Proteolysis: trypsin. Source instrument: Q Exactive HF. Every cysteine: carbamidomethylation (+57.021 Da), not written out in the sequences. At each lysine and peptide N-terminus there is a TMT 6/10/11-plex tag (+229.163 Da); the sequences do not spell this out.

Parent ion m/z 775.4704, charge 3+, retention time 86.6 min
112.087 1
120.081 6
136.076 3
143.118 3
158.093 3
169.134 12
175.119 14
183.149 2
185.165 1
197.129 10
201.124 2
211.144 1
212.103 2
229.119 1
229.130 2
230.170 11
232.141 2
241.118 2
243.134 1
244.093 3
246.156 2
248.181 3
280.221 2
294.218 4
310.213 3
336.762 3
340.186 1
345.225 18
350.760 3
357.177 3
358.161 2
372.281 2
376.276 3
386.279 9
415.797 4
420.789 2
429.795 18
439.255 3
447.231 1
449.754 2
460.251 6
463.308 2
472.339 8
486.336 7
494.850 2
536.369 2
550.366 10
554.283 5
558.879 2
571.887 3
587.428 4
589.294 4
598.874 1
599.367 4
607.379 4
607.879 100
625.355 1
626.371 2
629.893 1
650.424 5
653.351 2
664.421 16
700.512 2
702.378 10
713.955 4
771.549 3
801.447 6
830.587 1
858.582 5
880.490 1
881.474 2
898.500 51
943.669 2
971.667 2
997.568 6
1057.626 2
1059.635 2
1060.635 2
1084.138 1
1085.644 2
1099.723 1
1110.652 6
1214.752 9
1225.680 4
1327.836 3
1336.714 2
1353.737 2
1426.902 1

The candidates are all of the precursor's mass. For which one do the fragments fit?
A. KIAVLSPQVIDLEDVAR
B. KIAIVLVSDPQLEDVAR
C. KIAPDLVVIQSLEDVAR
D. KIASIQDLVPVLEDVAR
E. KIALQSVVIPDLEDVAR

D (KIASIQDLVPVLEDVAR). The counts of b and y ions that match are 12 for A, 12 for B, 12 for C, 31 for D and 15 for E.

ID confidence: almost certain
Interpreted peaks: {"R-NH3 immonium": 112.09, "y1-NH3+": 158.09, "int. VP-CO": 169.13, "y1+": 175.12, "int. VP": 197.13, "int. SI": 201.12, "int. DL": 229.12, "y2-NH3+": 229.13, "tag ion": 230.17, "int. LE": 243.13, "int. QD": 244.09, "y2+": 246.16, "b1++": 294.22, "int. LVP": 310.21, "y3+": 345.23, "b2++": 350.76, "int. IQD": 357.18, "int. LED": 358.16, "b3++": 386.28, "b4-H2O++": 420.79, "b4++": 429.80, "int. PVLE": 439.26, "y8++": 449.75, "y4+": 460.25, "b5++": 486.34, "b6++": 550.37, "int. PVLED": 554.28, "b1+": 587.43, "y5+": 589.29, "b7-H2O++": 598.87, "b7-NH3++": 599.37, "b7++": 607.88, "int. PVLEDV": 653.35, "b8++": 664.42, "b2+": 700.51, "y6+": 702.38, "b9++": 713.96, "b3+": 771.55, "y7+": 801.45, "a4+": 830.59, "b4+": 858.58, "y8-H2O+": 880.49, "y8-NH3+": 881.47, "y8+": 898.50, "a5+": 943.67, "b5+": 971.67, "y9+": 997.57, "b6+": 1099.72, "y10+": 1110.65, "b7+": 1214.75, "y11+": 1225.68, "b8+": 1327.84, "y12-NH3+": 1336.71, "y12+": 1353.74, "b9+": 1426.90}